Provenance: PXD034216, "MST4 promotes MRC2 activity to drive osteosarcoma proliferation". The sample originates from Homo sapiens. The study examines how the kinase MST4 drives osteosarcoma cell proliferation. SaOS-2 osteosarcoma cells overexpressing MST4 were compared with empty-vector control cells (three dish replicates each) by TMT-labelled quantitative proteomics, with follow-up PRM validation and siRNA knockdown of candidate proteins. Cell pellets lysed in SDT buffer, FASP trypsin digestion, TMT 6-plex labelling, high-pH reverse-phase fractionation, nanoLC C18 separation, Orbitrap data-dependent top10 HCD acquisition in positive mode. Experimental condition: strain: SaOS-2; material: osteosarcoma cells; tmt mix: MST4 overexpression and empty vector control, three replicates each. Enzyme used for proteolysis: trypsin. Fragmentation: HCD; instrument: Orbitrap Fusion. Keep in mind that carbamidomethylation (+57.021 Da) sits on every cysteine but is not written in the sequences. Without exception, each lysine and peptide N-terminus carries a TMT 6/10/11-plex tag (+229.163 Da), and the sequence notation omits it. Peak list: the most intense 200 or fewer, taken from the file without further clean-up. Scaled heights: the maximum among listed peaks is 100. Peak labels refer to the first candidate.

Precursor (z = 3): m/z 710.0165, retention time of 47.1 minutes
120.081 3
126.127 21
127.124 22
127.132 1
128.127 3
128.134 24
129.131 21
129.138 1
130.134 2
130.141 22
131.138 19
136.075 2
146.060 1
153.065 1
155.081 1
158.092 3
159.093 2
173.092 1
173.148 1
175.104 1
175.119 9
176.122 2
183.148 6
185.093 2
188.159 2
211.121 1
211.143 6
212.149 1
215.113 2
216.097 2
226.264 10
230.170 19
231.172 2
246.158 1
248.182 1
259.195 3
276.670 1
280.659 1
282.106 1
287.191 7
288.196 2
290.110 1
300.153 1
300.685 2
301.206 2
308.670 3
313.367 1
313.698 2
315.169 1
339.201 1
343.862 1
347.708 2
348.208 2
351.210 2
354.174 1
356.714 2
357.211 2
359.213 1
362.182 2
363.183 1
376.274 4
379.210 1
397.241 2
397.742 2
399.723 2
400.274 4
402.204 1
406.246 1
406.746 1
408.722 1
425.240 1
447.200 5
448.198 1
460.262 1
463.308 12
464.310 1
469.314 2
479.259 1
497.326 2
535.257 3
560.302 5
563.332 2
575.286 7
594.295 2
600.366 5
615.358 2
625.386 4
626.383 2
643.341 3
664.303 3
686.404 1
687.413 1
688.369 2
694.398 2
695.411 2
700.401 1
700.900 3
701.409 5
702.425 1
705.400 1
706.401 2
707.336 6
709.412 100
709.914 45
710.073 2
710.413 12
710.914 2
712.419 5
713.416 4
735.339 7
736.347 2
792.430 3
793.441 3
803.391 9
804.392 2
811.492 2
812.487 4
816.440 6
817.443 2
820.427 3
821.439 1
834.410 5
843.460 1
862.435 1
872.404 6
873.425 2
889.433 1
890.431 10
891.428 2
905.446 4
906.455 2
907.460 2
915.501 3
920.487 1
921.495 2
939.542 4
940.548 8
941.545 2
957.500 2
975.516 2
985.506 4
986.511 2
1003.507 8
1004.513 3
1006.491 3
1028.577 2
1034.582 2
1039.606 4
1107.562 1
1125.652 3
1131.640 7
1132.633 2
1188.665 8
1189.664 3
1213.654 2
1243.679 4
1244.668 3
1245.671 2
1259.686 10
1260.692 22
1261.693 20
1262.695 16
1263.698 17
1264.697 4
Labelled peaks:
mz,ion
175.119,y(1)+ +R
246.158,y(2)+ +A
535.257,y(4)+ +AW[Dioxidation]
664.303,y(5)+ +E
735.339,y(6)+ +A
834.410,y(7)+ +V
905.446,y(8)+ +A
1006.491,y(9)+ +T
301.206,b(1)+ +A
400.274,b(2)+ +V
560.302,b(3)+ +C
707.336,b(4)+ +M[Oxidation]
820.427,b(5)+ +L
158.092,y(1)-NH3+
447.200,y(3)-NH3+
643.341,b(4)-CH4SO+
843.460,b(6)-CH4SO+
889.433,b(6)-H2O+
957.500,b(7)-CH4SO+
792.430,a(5)+
230.170,cleaved tag
126.127,tag reporter
127.124,tag reporter
127.132,tag reporter
128.127,tag reporter
128.134,tag reporter
129.131,tag reporter
129.138,tag reporter
130.134,tag reporter
130.141,tag reporter
131.138,tag reporter
176.122,y(1)+ 13C
231.172,cleaved tag 13C
736.347,y(6)+ 13C
906.455,y(8)+ 13C
907.460,y(8)+ 13C2
Candidate: AVCM[Oxidation]LSNTTAVAEAW[Dioxidation]AR
Confidence: strong
Alternatives: none close
Elemental formula: C86[13C]4H147N24[15N]O30S2; Calculated mass: 2127.0292 Da; Precursor error: -0.7 ppm; Share of listed intensity explained: 30%; Cleavages seen: 13 of 16; Taxon: Homo sapiens; Measured neutral mass: 2127.028 Da; Residues the ladder does not order: S6-T8, A14-W15